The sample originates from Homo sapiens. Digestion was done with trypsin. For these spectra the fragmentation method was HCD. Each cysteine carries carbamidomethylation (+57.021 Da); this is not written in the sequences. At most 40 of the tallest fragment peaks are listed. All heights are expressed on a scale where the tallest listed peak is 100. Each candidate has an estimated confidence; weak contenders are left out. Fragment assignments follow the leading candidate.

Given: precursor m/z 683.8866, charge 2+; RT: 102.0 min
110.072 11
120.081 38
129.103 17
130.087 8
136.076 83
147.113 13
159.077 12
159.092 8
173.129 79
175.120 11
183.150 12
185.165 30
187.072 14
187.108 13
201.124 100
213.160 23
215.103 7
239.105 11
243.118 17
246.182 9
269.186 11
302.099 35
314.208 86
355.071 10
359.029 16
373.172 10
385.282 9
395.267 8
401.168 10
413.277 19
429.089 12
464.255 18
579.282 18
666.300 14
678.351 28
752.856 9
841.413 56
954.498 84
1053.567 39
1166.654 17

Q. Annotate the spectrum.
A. {"129.103": "y1-H2O", "130.087": "y1-NH3", "136.076": "imm. Y", "147.113": "y1", "173.129": "a2", "185.165": "LV-CO internal", "187.108": "VD-CO internal", "201.124": "b2", "213.160": "LV internal", "215.103": "VD internal", "246.182": "y2", "314.208": "b3", "385.282": "a4", "395.267": "b4-H2O", "413.277": "b4", "464.255": "y4", "579.282": "y5", "678.351": "y6", "841.413": "y7", "954.498": "y8", "1053.567": "y9", "1166.654": "y10"}

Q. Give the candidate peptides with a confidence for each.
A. SLLVLYVDSMVK (0.99)

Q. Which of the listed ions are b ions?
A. b2, b3 and b4.